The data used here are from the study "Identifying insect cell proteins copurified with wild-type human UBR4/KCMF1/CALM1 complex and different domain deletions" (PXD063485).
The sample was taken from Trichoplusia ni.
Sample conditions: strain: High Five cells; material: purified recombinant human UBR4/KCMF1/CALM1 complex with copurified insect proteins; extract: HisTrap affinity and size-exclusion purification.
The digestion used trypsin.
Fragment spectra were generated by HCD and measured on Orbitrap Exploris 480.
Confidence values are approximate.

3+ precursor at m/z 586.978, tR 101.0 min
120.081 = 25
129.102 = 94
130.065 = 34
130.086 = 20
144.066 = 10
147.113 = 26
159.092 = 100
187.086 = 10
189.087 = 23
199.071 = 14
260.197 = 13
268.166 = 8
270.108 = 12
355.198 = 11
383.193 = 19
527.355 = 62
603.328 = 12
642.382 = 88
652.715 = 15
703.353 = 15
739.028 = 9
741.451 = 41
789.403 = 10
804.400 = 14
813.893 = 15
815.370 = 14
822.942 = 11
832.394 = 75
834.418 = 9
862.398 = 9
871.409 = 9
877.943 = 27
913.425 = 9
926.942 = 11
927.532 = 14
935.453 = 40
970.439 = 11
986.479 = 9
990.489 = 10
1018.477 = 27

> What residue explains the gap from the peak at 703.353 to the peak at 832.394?
Delta = 129.041; match: glutamate (E) (residue mass 129.043).

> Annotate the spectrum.
147.11 -> y1 +K, 260.20 -> y2 +I, 527.36 -> y5 +GPL, 642.38 -> y6 +D, 741.45 -> y7 +V, 927.53 -> y8 +W, 822.94 -> y14++, 703.35 -> b6, 832.39 -> b7 +E, 1018.48 -> b8 +W, 129.10 -> y1-H2O, 130.09 -> y1-NH3, 815.37 -> b7-NH3, 804.40 -> a7, 268.17 -> int GPL, 270.11 -> int DGP, 383.19 -> int DGPL, 120.08 -> Imm-F, 159.09 -> Imm-W

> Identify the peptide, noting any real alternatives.
NDGRLFEWVDGPLIK
Confidence in the match: 0.99

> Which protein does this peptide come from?
Midasin (LOC113494871, A0A7E5VLK3), residues 1413 to 1427.